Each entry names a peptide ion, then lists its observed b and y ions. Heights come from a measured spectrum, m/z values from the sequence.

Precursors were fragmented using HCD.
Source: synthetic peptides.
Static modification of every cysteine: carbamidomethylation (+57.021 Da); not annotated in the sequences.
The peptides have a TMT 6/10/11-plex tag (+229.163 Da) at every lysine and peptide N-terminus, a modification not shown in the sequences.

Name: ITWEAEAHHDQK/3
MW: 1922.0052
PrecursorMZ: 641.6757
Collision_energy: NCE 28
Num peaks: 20
343.25 12 b1+
376.28 22 y1+
378.71 100 y4++
444.30 4 b2+
447.24 43 y5++
482.76 50 y6++
504.33 36 y2+
582.80 27 y8++
584.30 36 b8++
619.36 76 y3+
652.83 34 b9++
710.35 42 b10++
756.42 56 y4+
759.42 21 b4+
790.89 21 y11++
830.46 11 b5+
893.48 6 y5+
959.50 27 b6+
1030.54 41 b7+
1167.60 21 b8+

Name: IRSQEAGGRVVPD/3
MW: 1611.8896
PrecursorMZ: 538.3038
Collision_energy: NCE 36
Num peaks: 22
231.10 100 y2+
250.18 13 b2++
293.70 5 b3++
330.17 3 y3+
343.25 3 b1+
357.73 4 b4++
422.25 14 b5++
457.77 4 b6++
486.28 3 b7++
514.79 5 b8++
585.34 15 y5+
586.39 7 b3+
592.84 6 b9++
635.83 2 y12++
642.36 4 y6+
691.91 5 b11++
699.38 19 y7+
770.42 20 y8+
843.49 1 b5+
899.46 6 y9+
1027.52 1 y10+
1114.55 3 y11+

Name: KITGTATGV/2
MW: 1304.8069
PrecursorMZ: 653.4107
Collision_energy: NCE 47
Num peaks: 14
118.09 26 y1+
175.11 58 y2+
276.16 12 y3+
429.79 84 b4++
480.32 100 b5++
515.84 27 b6++
566.36 5 b7++
587.43 46 b1+
594.87 2 b8++
700.51 9 b2+
801.56 8 b3+
858.58 11 b4+
959.63 10 b5+
1030.67 3 b6+

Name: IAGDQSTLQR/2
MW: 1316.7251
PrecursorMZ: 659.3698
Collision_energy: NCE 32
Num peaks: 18
175.12 51 y1+
303.18 5 y2+
343.25 57 b1+
414.29 25 b2+
416.26 4 y3+
471.31 5 b3+
517.31 4 y4+
586.34 98 b4+
604.34 6 y5+
714.40 18 b5+
732.40 100 y6+
801.43 15 b6+
847.43 6 y7+
902.48 31 b7+
904.45 30 y8+
975.49 87 y9+
1015.56 25 b8+
1143.62 27 b9+